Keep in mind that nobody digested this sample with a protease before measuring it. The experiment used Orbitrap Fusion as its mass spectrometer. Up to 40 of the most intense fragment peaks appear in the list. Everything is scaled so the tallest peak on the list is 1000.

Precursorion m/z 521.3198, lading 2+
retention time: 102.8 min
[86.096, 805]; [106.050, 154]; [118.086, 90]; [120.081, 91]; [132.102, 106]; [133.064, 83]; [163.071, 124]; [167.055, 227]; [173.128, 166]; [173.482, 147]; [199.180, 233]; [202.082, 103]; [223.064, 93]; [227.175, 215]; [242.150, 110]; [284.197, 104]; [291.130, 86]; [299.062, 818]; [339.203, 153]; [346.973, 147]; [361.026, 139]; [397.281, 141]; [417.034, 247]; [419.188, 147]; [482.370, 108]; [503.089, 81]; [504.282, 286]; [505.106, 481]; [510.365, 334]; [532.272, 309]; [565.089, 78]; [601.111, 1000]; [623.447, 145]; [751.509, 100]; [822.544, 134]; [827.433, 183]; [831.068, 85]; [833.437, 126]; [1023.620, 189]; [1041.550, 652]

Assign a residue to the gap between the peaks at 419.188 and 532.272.
The spacing comes out at 113.084. That corresponds to leucine or isoleucine (L/I), residue mass 113.084.

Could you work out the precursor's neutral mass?
Neutral mass = 2 × (m/z − 1.00728) = 1040.625 Da.

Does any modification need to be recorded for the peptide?
The answer is no.

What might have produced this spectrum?
LLLGLLQAGGS
Confidence: confident

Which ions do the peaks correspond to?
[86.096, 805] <imm(L/I)>; [106.050, 154] <y1>; [118.086, 90] <none>; [120.081, 91] <none>; [132.102, 106] <none>; [133.064, 83] <none>; [163.071, 124] <y2>; [167.055, 227] <none>; [173.128, 166] <none>; [173.482, 147] <none>; [199.180, 233] <a2>; [202.082, 103] <y3-H2O>; [223.064, 93] <none>; [227.175, 215] <b2>; [242.150, 110] <none>; [284.197, 104] <LLG internal>; [291.130, 86] <y4>; [299.062, 818] <none>; [339.203, 153] <none>; [346.973, 147] <none>; [361.026, 139] <none>; [397.281, 141] <b4>; [417.034, 247] <none>; [419.188, 147] <y5>; [482.370, 108] <a5>; [503.089, 81] <none>; [504.282, 286] <none>; [505.106, 481] <none>; [510.365, 334] <b5>; [532.272, 309] <y6>; [565.089, 78] <none>; [601.111, 1000] <none>; [623.447, 145] <b6>; [751.509, 100] <b7>; [822.544, 134] <b8>; [827.433, 183] <none>; [831.068, 85] <none>; [833.437, 126] <none>; [1023.620, 189] <none>; [1041.550, 652] <none>

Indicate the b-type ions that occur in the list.
b2, b4, b5, b6, b7 and b8.

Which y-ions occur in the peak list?
y1, y2, y4, y5 and y6.